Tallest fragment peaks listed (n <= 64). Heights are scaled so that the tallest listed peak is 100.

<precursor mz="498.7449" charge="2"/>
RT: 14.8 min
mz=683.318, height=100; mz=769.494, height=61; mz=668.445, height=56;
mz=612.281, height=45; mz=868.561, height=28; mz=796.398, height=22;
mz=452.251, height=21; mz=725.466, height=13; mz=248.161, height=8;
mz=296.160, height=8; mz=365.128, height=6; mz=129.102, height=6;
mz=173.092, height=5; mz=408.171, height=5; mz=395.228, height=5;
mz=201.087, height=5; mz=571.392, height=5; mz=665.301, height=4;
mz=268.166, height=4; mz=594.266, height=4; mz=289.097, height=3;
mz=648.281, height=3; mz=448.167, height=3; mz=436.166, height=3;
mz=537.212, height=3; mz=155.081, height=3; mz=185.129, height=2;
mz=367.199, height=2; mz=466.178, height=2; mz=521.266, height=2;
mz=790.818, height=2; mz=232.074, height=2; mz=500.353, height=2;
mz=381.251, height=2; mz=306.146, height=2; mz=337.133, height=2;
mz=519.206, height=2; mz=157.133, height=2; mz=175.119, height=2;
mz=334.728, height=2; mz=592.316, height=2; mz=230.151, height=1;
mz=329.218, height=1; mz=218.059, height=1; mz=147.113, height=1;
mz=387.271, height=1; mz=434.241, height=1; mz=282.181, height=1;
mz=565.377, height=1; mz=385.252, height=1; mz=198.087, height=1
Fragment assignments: 147.113 y1+ +K, 248.161 y2+ +T, 395.228 y3+ +F, 452.251 y4+ +G, 612.281 y5+ +C(cam), 683.318 y6+ +A, 796.398 y7+ +I, 201.087 b2+ +EA, 129.102 y1-H2O+, 230.151 y2-H2O+, 434.241 y4-H2O+, 594.266 y5-H2O+, 665.301 y6-H2O+, 296.160 b3-H2O+, 367.199 b4-H2O+, 173.092 a2+, 157.133 int. AI-CO, 185.129 int. AI, 218.059 int. C(cam)G, 232.074 int. AC(cam), 289.097 int. AC(cam)G, 306.146 int. GFT, 365.128 int. C(cam)GF, 436.166 int. AC(cam)GF, 466.178 int. C(cam)GFT
Best hit: EAIAC(cam)GFTK
Conf.: confident
Modifications: carbamidomethylation on C5 | Theoretical neutral mass: 995.4746 Da | Precursor error: +0.6 ppm | Matched intensity: 56% | Backbone bonds with an ion: 7 of 8 | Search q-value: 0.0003 | Order not shown by the fragments: E1-A2
Looks chimeric with: KVTPAIVIR, 2+, precursor 498.83. Ions: 175.119 y1+, 329.218 b3+, 387.271 y3+, 500.353 y4+, 571.392 y5+, 668.445 y6+, 769.494 y7+, 868.561 y8+

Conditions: Sampled organism(s): Polytomella sp. SAG 198.80. Recorded for this sample: strain: SAG 198.80; material: cells; medium: HBP medium with butyrate (1 gC/L); time: exponential growth phase. The digest was prepared with trypsin. Instrument: Q Exactive HF.